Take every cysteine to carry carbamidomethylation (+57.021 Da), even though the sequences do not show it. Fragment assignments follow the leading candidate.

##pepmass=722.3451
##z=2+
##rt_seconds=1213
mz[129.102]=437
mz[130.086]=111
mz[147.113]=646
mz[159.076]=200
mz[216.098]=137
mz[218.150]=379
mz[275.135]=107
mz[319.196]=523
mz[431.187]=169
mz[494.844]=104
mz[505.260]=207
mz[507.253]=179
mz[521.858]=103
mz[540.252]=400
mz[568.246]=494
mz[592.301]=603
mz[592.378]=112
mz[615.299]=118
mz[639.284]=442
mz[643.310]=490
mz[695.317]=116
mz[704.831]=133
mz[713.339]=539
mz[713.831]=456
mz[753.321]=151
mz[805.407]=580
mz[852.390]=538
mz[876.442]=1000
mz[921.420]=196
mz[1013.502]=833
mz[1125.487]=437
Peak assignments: 129.102 y1-18 | 130.086 y1-17 | 147.113 y1 | 159.076 b2 | 216.098 b3 | 218.150 y2 | 319.196 y3 | 431.187 b5 | 505.260 y5 | 507.253 y10^2 | 540.252 a6 | 568.246 b6 | 639.284 b7 | 643.310 y13^2 | 713.339 p-18^2 | 713.831 p-17^2 | 753.321 b8 | 805.407 y8 | 852.390 b9 | 876.442 y9 | 921.420 b10-18 | 1013.502 y10 | 1125.487 b12
Top candidate: SAGSQHANVSGETAK
P(correct): 99%
PTMs: none; Error: +0.5 ppm; Explained intensity: 87%; Bonds covered: 11 of 14; Protein match: ATP-dependent zinc metalloprotease FtsH (ftsH, Q9HV48); Protein positions: 532-546; Observed mass: 1442.676 Da; Residues the ladder does not order: S1-A2, S4-Q5, G11-E12

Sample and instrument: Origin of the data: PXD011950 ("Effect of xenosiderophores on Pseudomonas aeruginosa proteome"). The analysed material came from Pseudomonas aeruginosa PAO1. Experimental condition: strain: PAO1; material: cell lysate; medium: iron-starvation medium. The digesting enzyme was trypsin. MS/MS acquired on Q Exactive.